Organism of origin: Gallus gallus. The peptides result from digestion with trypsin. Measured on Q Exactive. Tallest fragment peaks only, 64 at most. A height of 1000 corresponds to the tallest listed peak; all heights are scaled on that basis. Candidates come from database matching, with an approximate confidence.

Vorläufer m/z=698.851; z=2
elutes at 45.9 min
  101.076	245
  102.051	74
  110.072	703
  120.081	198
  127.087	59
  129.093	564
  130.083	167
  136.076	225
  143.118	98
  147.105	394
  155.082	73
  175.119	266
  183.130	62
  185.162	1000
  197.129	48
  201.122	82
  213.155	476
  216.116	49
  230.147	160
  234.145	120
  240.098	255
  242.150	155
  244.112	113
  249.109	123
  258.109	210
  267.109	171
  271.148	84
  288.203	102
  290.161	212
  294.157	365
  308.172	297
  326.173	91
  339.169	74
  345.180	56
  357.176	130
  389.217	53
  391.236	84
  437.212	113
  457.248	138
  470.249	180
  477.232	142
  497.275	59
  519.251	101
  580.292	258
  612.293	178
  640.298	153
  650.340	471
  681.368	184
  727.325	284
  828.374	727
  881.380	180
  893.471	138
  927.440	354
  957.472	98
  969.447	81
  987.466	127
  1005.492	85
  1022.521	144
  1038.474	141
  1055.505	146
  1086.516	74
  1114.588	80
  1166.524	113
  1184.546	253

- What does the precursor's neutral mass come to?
  Computed: 1395.687 Da. Method: (m/z − 1.00728) × 2.

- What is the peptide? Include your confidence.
  LVEQVTSYNESK
Chance of being right: 99%

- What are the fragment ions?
  234.145 → y2 +SK
477.232 → y4 +NE
640.298 → y5 +Y
727.325 → y6 +S
828.374 → y7 +T
927.440 → y8 +V
1055.505 → y9 +Q
1184.546 → y10 +E
345.180 → y3-H2O
1038.474 → y9-NH3
519.251 → y9-H2O²⁺
1166.524 → y10-H2O
185.162 → a2
339.169 → internal VEQ-H2O
357.176 → internal VEQ
136.076 → imm. Y

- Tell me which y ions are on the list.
  y2, y4, y5, y6, y7, y8, y9 and y10.

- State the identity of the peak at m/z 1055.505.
  The identity of the m/z 1055.505 peak is y9: the last 9 residues (QVTSYNESK), charge 1+.

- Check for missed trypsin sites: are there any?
  None.